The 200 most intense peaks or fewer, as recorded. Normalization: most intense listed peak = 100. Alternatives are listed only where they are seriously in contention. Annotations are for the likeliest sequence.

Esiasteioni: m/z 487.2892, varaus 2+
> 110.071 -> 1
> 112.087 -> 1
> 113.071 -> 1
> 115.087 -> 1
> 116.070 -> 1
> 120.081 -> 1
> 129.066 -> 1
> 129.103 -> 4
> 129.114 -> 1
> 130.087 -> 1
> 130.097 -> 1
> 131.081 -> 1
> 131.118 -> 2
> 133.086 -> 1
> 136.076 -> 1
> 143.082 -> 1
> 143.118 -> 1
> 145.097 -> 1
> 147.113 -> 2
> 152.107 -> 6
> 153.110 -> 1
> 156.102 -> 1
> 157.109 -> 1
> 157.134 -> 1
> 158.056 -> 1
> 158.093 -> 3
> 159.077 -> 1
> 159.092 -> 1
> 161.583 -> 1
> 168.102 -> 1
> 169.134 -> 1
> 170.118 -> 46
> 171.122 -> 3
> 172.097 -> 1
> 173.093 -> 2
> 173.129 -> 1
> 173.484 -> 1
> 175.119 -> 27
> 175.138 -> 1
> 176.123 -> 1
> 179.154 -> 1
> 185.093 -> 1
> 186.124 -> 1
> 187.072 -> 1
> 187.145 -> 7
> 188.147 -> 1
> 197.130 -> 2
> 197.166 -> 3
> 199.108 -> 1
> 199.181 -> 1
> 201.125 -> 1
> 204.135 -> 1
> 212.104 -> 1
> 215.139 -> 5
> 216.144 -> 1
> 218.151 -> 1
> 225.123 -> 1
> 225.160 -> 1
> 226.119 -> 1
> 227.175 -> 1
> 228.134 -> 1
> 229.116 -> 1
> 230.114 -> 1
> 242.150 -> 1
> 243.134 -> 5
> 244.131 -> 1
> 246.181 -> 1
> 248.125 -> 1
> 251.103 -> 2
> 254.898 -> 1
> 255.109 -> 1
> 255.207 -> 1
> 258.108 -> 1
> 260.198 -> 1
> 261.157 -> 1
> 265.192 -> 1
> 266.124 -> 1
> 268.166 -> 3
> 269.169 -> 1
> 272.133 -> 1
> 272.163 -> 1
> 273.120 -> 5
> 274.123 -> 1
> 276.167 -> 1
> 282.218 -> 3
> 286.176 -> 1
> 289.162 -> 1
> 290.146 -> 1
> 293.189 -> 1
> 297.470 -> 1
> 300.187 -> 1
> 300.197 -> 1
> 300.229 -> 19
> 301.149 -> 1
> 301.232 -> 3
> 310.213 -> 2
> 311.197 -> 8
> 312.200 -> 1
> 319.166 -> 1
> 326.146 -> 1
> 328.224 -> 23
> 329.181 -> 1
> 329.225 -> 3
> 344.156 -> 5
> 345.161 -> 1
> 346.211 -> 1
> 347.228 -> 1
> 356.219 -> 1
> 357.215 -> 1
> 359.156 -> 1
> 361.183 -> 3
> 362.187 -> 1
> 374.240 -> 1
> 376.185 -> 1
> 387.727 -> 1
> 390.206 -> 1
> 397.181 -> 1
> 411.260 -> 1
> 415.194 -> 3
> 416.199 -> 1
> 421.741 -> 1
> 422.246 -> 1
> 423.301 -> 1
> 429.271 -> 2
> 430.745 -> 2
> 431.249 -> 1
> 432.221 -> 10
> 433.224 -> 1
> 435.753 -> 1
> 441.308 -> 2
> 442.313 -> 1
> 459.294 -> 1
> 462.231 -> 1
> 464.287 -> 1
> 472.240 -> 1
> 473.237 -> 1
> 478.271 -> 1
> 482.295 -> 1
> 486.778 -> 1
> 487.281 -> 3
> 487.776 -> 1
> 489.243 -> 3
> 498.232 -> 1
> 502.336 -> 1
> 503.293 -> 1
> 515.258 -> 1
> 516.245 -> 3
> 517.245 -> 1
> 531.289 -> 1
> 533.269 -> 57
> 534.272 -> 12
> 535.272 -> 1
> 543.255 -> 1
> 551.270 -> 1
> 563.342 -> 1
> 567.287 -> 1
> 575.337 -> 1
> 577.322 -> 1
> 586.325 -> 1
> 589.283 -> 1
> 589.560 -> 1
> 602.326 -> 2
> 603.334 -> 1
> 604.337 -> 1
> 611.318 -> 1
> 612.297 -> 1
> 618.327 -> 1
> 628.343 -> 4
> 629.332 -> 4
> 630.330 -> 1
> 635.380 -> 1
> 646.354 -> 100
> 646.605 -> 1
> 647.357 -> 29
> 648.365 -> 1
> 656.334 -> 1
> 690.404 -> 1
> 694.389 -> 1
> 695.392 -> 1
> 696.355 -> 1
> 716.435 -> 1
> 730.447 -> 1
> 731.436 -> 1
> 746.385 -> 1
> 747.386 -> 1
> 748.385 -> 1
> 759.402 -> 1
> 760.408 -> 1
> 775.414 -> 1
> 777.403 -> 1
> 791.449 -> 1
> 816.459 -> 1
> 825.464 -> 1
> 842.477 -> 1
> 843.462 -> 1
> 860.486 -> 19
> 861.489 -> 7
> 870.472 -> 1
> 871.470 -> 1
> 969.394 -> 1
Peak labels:
112.087  imm R-NH3
115.087  internal AA-CO
129.114  imm R
143.082  internal AA
145.097  internal TA-CO
157.109  y1-H2O
158.093  y1-NH3
159.077  internal AD-CO
173.093  internal TA
175.119  y1
176.123  y1 M+1
187.072  internal AD
187.145  internal IT-CO
188.147  internal IT-CO M+1
197.130  internal IT-H2O
215.139  internal IT
216.144  internal IT M+1
226.119  internal TAA-H2O
244.131  internal TAA
258.108  internal AAD
268.166  internal ITA-H2O
269.169  internal ITA-H2O M+1
272.133  y2-H2O
273.120  y2-NH3
274.123  y2-NH3 M+1
286.176  internal ITA
290.146  y2
300.229  a2
301.232  a2 M+1
310.213  b2-H2O
311.197  b2-NH3
312.200  b2-NH3 M+1
328.224  b2
329.225  b2 M+1
344.156  y3-NH3
345.161  y3-NH3 M+1
357.215  internal ITAA
359.156  internal TAAD
361.183  y3
362.187  y3 M+1
411.260  internal K[hydroxyisobutyryl]IT-H2O
415.194  y4-NH3
416.199  y4-NH3 M+1
421.741  y7-H2O(2+)
422.246  y7-H2O(2+) M+1
423.301  b3-H2O
429.271  internal K[hydroxyisobutyryl]IT
430.745  y7(2+)
431.249  y7(2+) M+1
432.221  y4
433.224  y4 M+1
441.308  b3
442.313  b3 M+1
515.258  y5-H2O
516.245  y5-NH3
517.245  y5-NH3 M+1
533.269  y5
534.272  y5 M+1
535.272  y5 M+2
628.343  y6-H2O
629.332  y6-NH3
630.330  y6-NH3 M+1
646.354  y6
647.357  y6 M+1
648.365  y6 M+2
842.477  y7-H2O
843.462  y7-NH3
860.486  y7
861.489  y7 M+1
Best hit: LK[hydroxyisobutyryl]ITAADR
Match confidence: probable, 90%
Other possibilities: nothing close
Elemental formula: C42H76N12O14
Monoisotopic mass: 972.5604 Da
Precursor mass error: +3.5 ppm
Measured neutral mass: 972.564 Da
Residues the ladder does not order: none

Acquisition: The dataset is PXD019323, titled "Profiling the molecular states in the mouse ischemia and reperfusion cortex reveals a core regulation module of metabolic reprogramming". The sample originates from Mus musculus. Digestion protease: trypsin. Recorded with HCD fragmentation (instrument: Q Exactive Plus).